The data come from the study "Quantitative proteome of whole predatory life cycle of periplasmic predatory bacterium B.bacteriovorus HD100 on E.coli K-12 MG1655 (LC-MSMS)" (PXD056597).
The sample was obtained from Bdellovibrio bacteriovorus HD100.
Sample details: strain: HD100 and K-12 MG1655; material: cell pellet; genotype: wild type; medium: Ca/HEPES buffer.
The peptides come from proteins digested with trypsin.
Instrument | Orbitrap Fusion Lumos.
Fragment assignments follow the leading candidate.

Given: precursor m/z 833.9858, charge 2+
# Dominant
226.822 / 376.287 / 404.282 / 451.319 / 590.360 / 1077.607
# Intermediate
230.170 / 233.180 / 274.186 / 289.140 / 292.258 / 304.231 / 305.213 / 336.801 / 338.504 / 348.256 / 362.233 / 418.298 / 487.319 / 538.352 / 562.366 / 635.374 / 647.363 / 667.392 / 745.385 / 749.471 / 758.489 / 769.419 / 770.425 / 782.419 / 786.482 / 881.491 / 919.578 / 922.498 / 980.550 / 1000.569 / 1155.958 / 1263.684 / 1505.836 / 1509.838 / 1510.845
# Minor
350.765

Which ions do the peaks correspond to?
tag ion 305.213
a1 376.287
b1 404.282
y1 451.319
y2 538.352
a2 562.366
b2 590.360
y3 667.392
a4 758.489
y4 782.419
b4 786.482
y5 881.491
y6 980.550
b6 1000.569
y7 1077.607
y8 1263.684

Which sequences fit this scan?
- [+304.2071]-VWPVVDESK[+304.2071]: very high

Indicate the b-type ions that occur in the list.
b1, b2, b4 and b6.